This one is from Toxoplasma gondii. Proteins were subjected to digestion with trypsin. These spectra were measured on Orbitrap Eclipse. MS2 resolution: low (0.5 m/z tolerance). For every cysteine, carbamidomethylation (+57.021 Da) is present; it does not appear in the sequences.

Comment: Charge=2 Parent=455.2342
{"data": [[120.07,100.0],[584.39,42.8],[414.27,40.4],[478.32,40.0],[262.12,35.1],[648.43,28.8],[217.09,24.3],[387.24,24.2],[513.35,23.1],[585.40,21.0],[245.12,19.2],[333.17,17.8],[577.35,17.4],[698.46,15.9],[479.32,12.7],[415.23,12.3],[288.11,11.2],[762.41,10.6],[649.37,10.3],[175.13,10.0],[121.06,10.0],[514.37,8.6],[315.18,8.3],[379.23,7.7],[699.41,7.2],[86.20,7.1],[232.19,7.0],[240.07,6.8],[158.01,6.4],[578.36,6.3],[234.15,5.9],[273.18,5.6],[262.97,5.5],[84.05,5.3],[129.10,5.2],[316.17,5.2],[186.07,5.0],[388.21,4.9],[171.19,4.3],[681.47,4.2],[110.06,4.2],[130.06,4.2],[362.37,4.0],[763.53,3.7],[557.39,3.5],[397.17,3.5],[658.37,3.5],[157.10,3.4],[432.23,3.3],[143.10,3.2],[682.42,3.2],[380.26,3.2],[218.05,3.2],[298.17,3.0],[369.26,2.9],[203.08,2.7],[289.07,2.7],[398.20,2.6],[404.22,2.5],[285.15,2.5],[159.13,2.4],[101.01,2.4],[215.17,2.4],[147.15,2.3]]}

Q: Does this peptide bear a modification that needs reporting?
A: Yes. Reportable: oxidation on M6.

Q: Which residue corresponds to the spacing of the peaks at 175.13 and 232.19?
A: Difference 57.06, in line with glycine (G) (residue mass 57.02).

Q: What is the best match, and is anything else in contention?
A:
#1 FNAVVM(ox)GR	confident, 99%

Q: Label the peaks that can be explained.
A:
y(1)-H2O 157.10
y(1) 175.13
y(2)-NH3 215.17
y(2) 232.19
a(2) 234.15
b(2)-NH3 245.12
b(2) 262.12
b(3)-H2O 315.18
b(3) 333.17
y(3) 379.23
a(4) 404.22
b(4)-H2O 414.27
b(4) 432.23
y(4) 478.32
y(4) M+1 479.32
b(5)-H2O 513.35
b(5)-H2O M+1 514.37
y(5) 577.35
y(5) M+1 578.36
y(6) 648.43
y(6) M+1 649.37
y(7) 762.41
y(7) M+1 763.53

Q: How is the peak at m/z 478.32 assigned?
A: m/z 478.32 is identified as y(4), representing the last 4 residues (VMGR), charge 1+.